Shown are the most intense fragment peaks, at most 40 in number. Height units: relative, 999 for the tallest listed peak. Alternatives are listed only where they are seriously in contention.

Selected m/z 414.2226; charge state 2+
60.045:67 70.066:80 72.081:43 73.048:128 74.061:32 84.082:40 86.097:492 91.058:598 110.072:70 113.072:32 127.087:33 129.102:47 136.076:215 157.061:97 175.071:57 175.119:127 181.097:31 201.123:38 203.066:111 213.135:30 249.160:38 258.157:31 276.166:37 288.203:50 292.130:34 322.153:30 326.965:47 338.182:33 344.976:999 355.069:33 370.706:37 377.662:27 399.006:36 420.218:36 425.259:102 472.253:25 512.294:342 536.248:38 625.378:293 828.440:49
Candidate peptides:
1. SDLSHIR (0.99)
Chemical formula: C34H58N12O12
Calculated mass: 826.4297 Da
Explained intensity: 38%
Cleavages seen: 6 of 6
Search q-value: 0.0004
Protein's organism: Pseudomonas aeruginosa
Order taken from the database: none
Ion assignments:
a1: 60.045
immonium L/I: 86.097
immonium H: 110.072
a2: 175.071
y1: 175.119
b2: 203.066
y2: 288.203
internal LSH: 338.182
y6^2+: 370.706
y3: 425.259
y4: 512.294
y5: 625.378

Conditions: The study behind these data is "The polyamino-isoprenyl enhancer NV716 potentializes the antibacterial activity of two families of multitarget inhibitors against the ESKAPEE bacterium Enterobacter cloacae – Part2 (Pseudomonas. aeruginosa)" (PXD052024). The biological material was derived from Pseudomonas aeruginosa BWHPSA046. Sample conditions: strain: PAO1; material: total cell lysate; extract: streptavidin enrichment of desthiobiotin-clicked proteins. Protease: trypsin. Data were collected on Q Exactive Plus. Charge deconvolution was applied to those fragments whose charge was readable.